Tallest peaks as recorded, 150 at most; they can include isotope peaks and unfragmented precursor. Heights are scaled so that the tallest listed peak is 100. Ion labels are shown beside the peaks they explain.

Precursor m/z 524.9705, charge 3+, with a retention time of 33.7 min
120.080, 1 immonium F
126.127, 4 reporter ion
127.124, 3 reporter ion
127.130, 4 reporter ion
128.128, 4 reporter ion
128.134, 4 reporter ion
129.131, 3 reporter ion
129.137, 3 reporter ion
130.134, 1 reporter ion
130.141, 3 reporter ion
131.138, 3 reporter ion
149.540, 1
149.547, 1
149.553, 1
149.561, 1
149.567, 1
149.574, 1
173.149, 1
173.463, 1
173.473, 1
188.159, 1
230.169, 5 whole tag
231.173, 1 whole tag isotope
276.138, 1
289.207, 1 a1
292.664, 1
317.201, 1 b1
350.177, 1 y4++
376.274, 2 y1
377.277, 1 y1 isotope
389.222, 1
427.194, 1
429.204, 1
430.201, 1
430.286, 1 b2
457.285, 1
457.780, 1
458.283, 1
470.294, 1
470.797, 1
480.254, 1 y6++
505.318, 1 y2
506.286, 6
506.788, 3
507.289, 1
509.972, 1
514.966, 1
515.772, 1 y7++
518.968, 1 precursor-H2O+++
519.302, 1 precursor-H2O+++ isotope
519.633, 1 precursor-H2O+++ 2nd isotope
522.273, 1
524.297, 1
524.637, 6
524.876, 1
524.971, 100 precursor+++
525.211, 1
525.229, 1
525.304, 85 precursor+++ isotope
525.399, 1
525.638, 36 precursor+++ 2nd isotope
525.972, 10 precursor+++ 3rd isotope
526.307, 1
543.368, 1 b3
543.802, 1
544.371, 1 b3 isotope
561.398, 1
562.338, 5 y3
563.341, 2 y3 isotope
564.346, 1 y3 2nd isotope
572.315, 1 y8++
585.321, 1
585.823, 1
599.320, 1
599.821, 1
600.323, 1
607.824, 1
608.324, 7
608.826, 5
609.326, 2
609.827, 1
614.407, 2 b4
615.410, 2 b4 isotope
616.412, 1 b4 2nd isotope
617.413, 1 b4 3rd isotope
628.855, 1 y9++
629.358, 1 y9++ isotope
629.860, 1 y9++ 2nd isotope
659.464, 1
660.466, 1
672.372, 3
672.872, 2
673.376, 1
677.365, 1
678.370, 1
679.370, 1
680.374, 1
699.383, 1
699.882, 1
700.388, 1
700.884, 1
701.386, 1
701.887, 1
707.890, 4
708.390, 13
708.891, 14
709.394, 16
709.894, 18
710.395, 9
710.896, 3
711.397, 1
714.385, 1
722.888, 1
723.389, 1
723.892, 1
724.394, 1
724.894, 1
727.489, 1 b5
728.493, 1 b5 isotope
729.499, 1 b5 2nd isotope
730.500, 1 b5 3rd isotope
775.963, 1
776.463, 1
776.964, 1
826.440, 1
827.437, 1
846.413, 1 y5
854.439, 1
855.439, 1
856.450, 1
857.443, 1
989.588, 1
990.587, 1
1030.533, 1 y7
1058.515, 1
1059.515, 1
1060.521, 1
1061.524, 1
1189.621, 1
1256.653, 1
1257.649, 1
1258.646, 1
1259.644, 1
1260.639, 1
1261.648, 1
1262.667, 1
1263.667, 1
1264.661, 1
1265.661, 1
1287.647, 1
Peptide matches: {"(tmt)-SLLAIFDGEK(tmt) with a sodium ion in place of a proton (+21.982 Da) (unlocalised)": "40%"}

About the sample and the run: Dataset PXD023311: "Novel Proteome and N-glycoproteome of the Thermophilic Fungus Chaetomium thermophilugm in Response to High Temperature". Material from Thermochaetoides thermophila was analysed. The sample was digested using trypsin. MS2 spectra: HCD, acquired on Q Exactive Plus.